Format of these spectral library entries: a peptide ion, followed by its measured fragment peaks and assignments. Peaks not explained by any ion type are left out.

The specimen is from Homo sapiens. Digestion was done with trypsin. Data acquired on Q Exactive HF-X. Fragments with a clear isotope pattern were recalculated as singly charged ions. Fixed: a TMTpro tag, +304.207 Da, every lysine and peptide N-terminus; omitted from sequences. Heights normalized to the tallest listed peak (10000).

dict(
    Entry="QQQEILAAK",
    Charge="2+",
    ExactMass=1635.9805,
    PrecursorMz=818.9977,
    ms2=[
    (305.214,3512,"cleaved tag"),
    (386.167,640,"internal QQE"),
    (405.279,1977,"a1"),
    (433.274,7376,"b1"),
    (451.321,6780,"y1"),
    (522.358,6068,"y2"),
    (533.338,948,"a2"),
    (561.332,3732,"b2"),
    (593.395,6561,"y3"),
    (689.392,3500,"b3"),
    (706.479,5234,"y4"),
    (801.408,881,"b4-NH3"),
    (903.523,2028,"a5"),
    (914.492,597,"b5-NH3"),
    (931.519,8702,"b5"),
    (948.606,1730,"y6"),
    (1016.609,727,"a6"),
    (1044.602,7059,"b6"),
    (1059.640,562,"y7-NH3"),
    (1076.663,1035,"y7"),
    (1115.639,4822,"b7"),
    (1186.678,2607,"b8"),
    (1204.724,1045,"y8"),
    (1636.990,10000,"p")
]
)
Conf.: 99%

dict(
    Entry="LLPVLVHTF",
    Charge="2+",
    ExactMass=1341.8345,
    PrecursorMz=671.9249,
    ms2=[
    (110.072,10000,"H immonium"),
    (120.081,209,"F immonium"),
    (166.086,178,"y1"),
    (169.134,253,"internal PV-CO"),
    (197.129,446,"internal PV"),
    (209.140,227,"internal VH-CO"),
    (211.119,195,"internal HT-CO"),
    (221.103,240,"internal HT-H2O"),
    (237.135,997,"internal VH"),
    (239.114,1798,"internal HT"),
    (267.134,497,"y2"),
    (305.214,583,"cleaved tag"),
    (310.213,775,"internal LPV"),
    (338.183,264,"internal VHT"),
    (350.219,181,"internal LVH"),
    (386.183,2419,"y3-H2O"),
    (390.304,780,"a1"),
    (404.194,925,"y3"),
    (409.282,312,"internal PVLV"),
    (418.299,3923,"b1"),
    (423.297,190,"internal LPVL"),
    (485.251,297,"y4-H2O"),
    (503.388,398,"a2"),
    (531.384,7769,"b2"),
    (546.341,154,"internal PVLVH"),
    (628.436,1995,"b3"),
    (699.511,399,"a4"),
    (727.505,2661,"b4"),
    (812.596,273,"a5"),
    (840.590,1482,"b5"),
    (939.659,458,"b6")
]
)
Conf.: 99%

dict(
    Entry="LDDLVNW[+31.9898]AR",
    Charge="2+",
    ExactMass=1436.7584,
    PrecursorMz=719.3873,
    ms2=[
    (112.087,583,"R-NH3 immonium"),
    (158.093,1391,"y1-NH3"),
    (175.119,10000,"y1"),
    (229.130,549,"y2-NH3"),
    (246.156,4285,"y2"),
    (305.214,2383,"cleaved tag"),
    (344.146,504,"internal DDL"),
    (390.304,1842,"a1"),
    (418.299,4062,"b1"),
    (464.225,447,"y3"),
    (533.325,1036,"b2"),
    (561.243,612,"y4-NH3"),
    (578.269,489,"y4"),
    (648.354,2859,"b3"),
    (761.438,2294,"b4"),
    (790.422,6214,"y6"),
    (860.507,1019,"b5"),
    (905.449,3750,"y7"),
    (974.550,753,"b6"),
    (1020.475,696,"y8"),
    (1437.767,2739,"p")
]
)
Conf.: 90%

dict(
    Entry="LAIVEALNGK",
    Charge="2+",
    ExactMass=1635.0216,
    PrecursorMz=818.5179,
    ms2=[
    (185.129,356,"internal AI"),
    (305.214,5036,"cleaved tag"),
    (390.304,2900,"a1"),
    (413.240,421,"internal AIVE"),
    (418.299,7982,"b1"),
    (451.320,4253,"y1"),
    (461.341,365,"a2"),
    (489.336,10000,"b2"),
    (508.342,3625,"y2"),
    (574.426,1064,"a3"),
    (602.421,6882,"b3"),
    (605.358,574,"y3-NH3"),
    (622.385,3801,"y3"),
    (673.494,439,"a4"),
    (701.489,4329,"b4"),
    (735.470,2272,"y4"),
    (802.535,509,"a5"),
    (806.507,3002,"y5"),
    (810.010,528,"p-NH3++"),
    (830.534,4604,"b5"),
    (901.570,4736,"b6"),
    (918.524,561,"y6-NH3"),
    (935.549,2320,"y6"),
    (1014.653,2060,"b7"),
    (1034.618,2380,"y7"),
    (1128.695,963,"b8"),
    (1147.700,998,"y8"),
    (1185.714,355,"b9"),
    (1218.741,1316,"y9"),
    (1636.031,6003,"p")
]
)
Conf.: 99%

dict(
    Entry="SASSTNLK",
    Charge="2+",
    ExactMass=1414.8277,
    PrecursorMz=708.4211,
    ms2=[
    (305.214,2300,"cleaved tag"),
    (364.252,538,"a1"),
    (392.247,2730,"b1"),
    (435.289,409,"a2"),
    (445.274,356,"b2-H2O"),
    (451.320,4243,"y1"),
    (463.284,1530,"b2"),
    (522.322,275,"a3"),
    (550.316,1252,"b3"),
    (564.405,1821,"y2"),
    (609.355,376,"a4"),
    (619.338,349,"b4-H2O"),
    (637.349,1299,"b4"),
    (678.448,1745,"y3"),
    (710.403,357,"a5"),
    (720.387,690,"b5-H2O"),
    (738.396,1049,"b5"),
    (779.495,932,"y4"),
    (824.444,661,"a6"),
    (834.428,492,"b6-H2O"),
    (852.439,3889,"b6"),
    (866.529,1017,"y5"),
    (937.529,607,"a7"),
    (953.561,1252,"y6"),
    (965.523,2557,"b7"),
    (1024.599,1055,"y7"),
    (1415.838,10000,"p")
]
)
Conf.: 99%